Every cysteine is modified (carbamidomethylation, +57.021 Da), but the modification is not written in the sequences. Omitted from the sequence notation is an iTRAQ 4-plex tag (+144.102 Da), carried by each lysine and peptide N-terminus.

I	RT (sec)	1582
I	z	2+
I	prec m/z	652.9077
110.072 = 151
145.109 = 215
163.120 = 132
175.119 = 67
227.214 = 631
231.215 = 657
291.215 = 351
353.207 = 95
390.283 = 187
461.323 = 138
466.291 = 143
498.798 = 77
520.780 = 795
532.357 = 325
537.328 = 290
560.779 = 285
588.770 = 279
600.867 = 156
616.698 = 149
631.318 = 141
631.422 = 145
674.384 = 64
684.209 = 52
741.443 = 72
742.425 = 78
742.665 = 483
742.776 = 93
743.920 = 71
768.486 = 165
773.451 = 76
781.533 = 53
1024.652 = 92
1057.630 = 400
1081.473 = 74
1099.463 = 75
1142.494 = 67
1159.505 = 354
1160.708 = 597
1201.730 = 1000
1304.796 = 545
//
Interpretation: HALAHVAAVK, 99%
Modifications: only the fixed ones
Precursor error: +3.1 ppm
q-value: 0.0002
Identified fragments: 110.072: imm(H); 145.109: whole tag; 291.215: y1; 353.207: b2; 390.283: y2; 461.323: y3; 466.291: b3; 498.798: b9-H2O^2; 532.357: y4; 537.328: b4; 631.422: y5; 674.384: b5; 768.486: y6; 773.451: b6; 1304.796: precursor

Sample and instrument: The material is from Neisseria gonorrhoeae. Peptides were generated by digestion with trypsin. The mass spectrometer was Q Exactive.